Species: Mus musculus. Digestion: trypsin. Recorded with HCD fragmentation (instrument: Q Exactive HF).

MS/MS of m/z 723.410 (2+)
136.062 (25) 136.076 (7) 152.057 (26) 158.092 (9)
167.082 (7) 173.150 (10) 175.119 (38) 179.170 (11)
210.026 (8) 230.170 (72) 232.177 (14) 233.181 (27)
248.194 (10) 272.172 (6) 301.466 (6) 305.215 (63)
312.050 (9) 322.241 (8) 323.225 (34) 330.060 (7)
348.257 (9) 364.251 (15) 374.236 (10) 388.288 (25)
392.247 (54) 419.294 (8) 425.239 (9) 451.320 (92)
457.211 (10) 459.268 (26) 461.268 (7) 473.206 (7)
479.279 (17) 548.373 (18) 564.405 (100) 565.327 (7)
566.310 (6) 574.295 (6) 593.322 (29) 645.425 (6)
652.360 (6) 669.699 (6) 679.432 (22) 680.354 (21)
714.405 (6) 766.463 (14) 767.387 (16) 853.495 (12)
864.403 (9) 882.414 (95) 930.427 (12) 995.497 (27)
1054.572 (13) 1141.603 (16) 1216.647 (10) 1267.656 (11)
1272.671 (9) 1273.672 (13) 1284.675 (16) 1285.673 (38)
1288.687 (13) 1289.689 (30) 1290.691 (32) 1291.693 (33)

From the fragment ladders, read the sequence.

Precursor record: m/z 723.410 | charge 2+ | neutral mass 1444.805 Da.

We read the y series from the C-terminus, starting from water plus a proton (19.018):
y1 451.320: +432.302 = K(+304.21)
y2 564.405: +113.085 = L/I
y3 679.432: +115.027 = D
y4 766.463: +87.031 = S
y5 853.495: +87.032 = S
y7 1054.572: +201.077 = possibly N + S
Intact peptide (MH+) less the final y ion: 391.24 = S with the terminal +304.21

Here is the b series, read from the N-terminus and starting from a proton (1.007):
b1 392.247: +391.240 = S with the terminal +304.21
b2 479.279: +87.032 = S
b3 593.322: +114.043 = N
b4 680.354: +87.032 = S
b5 767.387: +87.033 = S
b6 882.414: +115.027 = D
b7 995.497: +113.083 = L/I
MH+ - H2O - last b ion: 432.31 = K(+304.21)

The spectrum matches (tmtpro)-SSNSSDLK(tmtpro), whose calculated mass is 1444.802 Da. Telling L from I takes more than these masses.

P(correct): 99%
Marked peaks:
451.32	y1
564.41	y2
679.43	y3
766.46	y4
853.50	y5
1054.57	y7
392.25	b1
479.28	b2
593.32	b3
680.35	b4
767.39	b5
882.41	b6
995.50	b7
461.27	b2-H2O
864.40	b6-H2O
364.25	a1
565.33	a3
652.36	a4
714.41	parent-H2O 2+
305.22	cleaved tag